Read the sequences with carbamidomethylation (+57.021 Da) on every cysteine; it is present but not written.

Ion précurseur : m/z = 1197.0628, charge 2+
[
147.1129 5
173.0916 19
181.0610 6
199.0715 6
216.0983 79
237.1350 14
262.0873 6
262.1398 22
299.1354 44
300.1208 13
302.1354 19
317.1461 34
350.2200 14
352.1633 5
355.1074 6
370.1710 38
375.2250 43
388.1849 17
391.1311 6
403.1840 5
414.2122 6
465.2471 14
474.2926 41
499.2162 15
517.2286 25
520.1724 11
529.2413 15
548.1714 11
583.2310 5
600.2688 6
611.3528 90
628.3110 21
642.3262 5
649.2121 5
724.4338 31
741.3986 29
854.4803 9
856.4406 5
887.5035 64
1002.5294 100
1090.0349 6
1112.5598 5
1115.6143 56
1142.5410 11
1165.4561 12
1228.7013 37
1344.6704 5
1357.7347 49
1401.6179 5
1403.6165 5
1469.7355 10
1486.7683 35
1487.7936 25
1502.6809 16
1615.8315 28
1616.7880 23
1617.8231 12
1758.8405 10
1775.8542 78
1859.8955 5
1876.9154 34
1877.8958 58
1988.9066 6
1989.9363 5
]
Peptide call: SQTAETCEEELIDYLHVLDK (99%)
Formula: C102H161N25O39S
Explained intensity: 80%
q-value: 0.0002
Peak labels:
ion	m/z
y1+	147.1129
y2+	262.1398
y3+	375.2250
y4+	474.2926
y5+	611.3528
y6+	724.4338
y7+	887.5035
y8+	1002.5294
y9+	1115.6143
y10+	1228.7013
y11+	1357.7347
y12+	1486.7683
y13+	1615.8315
y14+	1775.8542
y15+	1876.9154
b2+	216.0983
b3+	317.1461
b4+	388.1849
b5+	517.2286
y12-NH3+	1469.7355
y14-NH3+	1758.8405
y15-NH3+	1859.8955
y16-NH3+	1988.9066
b2-NH3+	199.0715
b3-H2O+	299.1354
b3-NH3+	300.1208
b4-H2O+	370.1710
b5-H2O+	499.2162
b6-H2O+	600.2688
TA internal	173.0916
HV internal	237.1350
TC internal	262.0873
TAE internal	302.1354
LHV internal	350.2200
ETC internal	391.1311
TAET internal	403.1840
YLH internal	414.2122
HVLD internal	465.2471
ETCE internal	520.1724
DYLH internal	529.2413
CEEE internal	548.1714

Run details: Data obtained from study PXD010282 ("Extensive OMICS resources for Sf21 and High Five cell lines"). The study's record names Spodoptera frugiperda and Trichoplusia ni. Sample details: strain: High Five; material: cells; extract: tryptic peptides, high pH reversed-phase prefractionated; method: MaxQuant Andromeda peak list, HCD FTMS. Digested with trypsin. The peak lists were processed by MaxQuant, which moves fragments of known charge to their 1+ m/z.